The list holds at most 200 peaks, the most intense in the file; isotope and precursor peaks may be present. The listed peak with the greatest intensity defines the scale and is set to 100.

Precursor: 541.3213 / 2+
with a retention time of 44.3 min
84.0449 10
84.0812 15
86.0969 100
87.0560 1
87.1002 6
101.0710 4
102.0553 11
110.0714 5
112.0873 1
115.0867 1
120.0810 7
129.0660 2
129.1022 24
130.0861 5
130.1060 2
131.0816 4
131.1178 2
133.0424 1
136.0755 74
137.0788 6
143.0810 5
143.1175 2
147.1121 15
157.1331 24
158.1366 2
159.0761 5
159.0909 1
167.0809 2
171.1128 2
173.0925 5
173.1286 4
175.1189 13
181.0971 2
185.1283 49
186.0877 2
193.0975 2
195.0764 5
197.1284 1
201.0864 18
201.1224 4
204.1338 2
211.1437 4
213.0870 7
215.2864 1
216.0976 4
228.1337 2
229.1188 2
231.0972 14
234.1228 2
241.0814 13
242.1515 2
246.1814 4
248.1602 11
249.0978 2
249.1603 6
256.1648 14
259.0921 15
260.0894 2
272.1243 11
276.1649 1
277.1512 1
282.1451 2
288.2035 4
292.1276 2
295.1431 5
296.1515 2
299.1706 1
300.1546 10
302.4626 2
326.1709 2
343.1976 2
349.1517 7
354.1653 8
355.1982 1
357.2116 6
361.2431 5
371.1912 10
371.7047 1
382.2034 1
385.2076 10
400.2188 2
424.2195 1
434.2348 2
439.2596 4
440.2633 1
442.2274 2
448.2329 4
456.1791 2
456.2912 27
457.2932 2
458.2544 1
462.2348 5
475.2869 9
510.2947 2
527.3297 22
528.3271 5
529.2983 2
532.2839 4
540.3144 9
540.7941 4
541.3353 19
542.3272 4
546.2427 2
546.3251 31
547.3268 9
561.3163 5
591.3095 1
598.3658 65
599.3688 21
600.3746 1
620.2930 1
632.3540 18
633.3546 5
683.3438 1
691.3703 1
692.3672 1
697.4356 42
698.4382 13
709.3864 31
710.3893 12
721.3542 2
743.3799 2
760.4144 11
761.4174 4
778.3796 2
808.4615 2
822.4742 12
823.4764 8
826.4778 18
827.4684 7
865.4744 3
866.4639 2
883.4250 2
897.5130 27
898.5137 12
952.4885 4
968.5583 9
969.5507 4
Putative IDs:
- IAAEVAAPLAR [high]
Modified residues: none
Chemical formula: C48H84N14O14
Theoretical neutral mass: 1080.6291 Da
Share of listed intensity explained: 50%
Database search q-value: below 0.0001
From protein: Band 7 domain-containing protein (A0A7M7H8W5)
Protein positions: 367-377
Organism: Nasonia vitripennis
Observed mass: 1080.628 Da
Order taken from the database: P8-A10
Peak assignments: {"86.0969": "Imm-L/I", "598.3658": "y6+", "185.1283": "b2+", "697.4356": "y7+", "897.5130": "y9+", "456.2912": "y4+", "157.1331": "a2+", "527.3297": "y5+", "599.3688": "y6+ 13C", "201.0864": "internal AE", "826.4778": "y8+", "256.1648": "b3+", "698.4382": "y7+ 13C", "175.1189": "y1+", "898.5137": "y9+ 13C", "272.1243": "internal AAE", "102.0553": "Imm-E", "300.1546": "internal AEV", "385.2076": "b4+", "371.1912": "internal AAEV", "84.0449": "Imm-E-H2O", "968.5583": "y10+", "357.2116": "a4+", "87.1002": "Imm-L/I 13C", "143.0810": "internal AA", "173.0925": "internal AE-CO", "201.1224": "internal EV-CO", "211.1437": "internal PL", "171.1128": "internal VA", "457.2932": "y4+ 13C", "242.1515": "internal VAA", "143.1175": "internal VA-CO", "158.1366": "a2+ 13C", "229.1188": "internal EV", "282.1451": "internal AEV-H2O", "808.4615": "y8-H2O+", "112.0873": "Imm-R-NH3", "115.0867": "internal AA-CO", "600.3746": "y6+ 13C2"}
Another precursor seems to contribute: EELYANLTK (2+, m/z 540.78): y1+ 147.1121, y2+ 248.1602, b2+ 259.0921, y3+ 361.2431, y4+ 475.2869, y5+ 546.3251, y6+ 709.3864, y7+ 822.4742

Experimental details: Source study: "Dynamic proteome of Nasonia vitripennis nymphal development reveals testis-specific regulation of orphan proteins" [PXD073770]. Taxonomy: Nasonia vitripennis. Cleavage enzyme: trypsin. What were the spectra measured on? Q Exactive HF.